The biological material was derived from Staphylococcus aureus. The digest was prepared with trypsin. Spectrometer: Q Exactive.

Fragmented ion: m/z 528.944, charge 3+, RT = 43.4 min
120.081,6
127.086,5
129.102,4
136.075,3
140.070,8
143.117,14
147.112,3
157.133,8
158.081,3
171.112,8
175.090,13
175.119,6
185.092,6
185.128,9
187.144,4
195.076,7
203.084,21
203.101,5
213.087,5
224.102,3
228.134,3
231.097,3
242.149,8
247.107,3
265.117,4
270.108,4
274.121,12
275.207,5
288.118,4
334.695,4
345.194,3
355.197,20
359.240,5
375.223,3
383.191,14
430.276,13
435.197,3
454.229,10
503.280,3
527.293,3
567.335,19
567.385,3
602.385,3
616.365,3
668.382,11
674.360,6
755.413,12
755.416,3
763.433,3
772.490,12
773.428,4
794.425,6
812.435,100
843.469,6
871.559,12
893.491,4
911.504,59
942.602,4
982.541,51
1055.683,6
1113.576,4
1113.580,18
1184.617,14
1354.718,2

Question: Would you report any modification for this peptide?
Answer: No.

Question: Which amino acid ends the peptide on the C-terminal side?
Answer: Arginine (R)

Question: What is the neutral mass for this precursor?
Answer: Mass (neutral) 1583.810 Da, computed as (m/z − 1.00728) × 3.

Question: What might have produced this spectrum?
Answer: ETGLAMAVGSTHAALR (confidence 99%)

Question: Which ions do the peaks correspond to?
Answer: GL-CO internal (143.117), LA-CO internal (157.133), GL internal (171.112), AM-CO internal (175.090), y(1) (175.119), LA internal (185.128), AM internal (203.084), a(2) (203.101), b(2)-H2O (213.087), AVG internal (228.134), b(2) (231.097), GLA internal (242.149), b(3)-H2O (270.108), AMA internal (274.121), b(3) (288.118), y(6) 2+ (334.695), y(3) (359.240), b(4)-H2O (383.191), y(4) (430.276), b(5)-H2O (454.229), y(5) (567.335), y(6) (668.382), y(7) (755.416), y(8)-H2O (794.425), y(8) (812.435), y(9)-H2O (893.491), y(9) (911.504), y(10) (982.541), y(11) (1113.580), y(12) (1184.617), y(14) (1354.718)

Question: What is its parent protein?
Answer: Isopentenyl-diphosphate delta-isomerase (fni, P58052), residues 86 to 101; it is shared, with other genes numbering 1.

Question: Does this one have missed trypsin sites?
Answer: No missed sites.

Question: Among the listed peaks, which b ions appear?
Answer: b2 and b3.

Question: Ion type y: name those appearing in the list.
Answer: y1, y3, y4, y5, y6, y7, y8, y9, y10, y11, y12 and y14.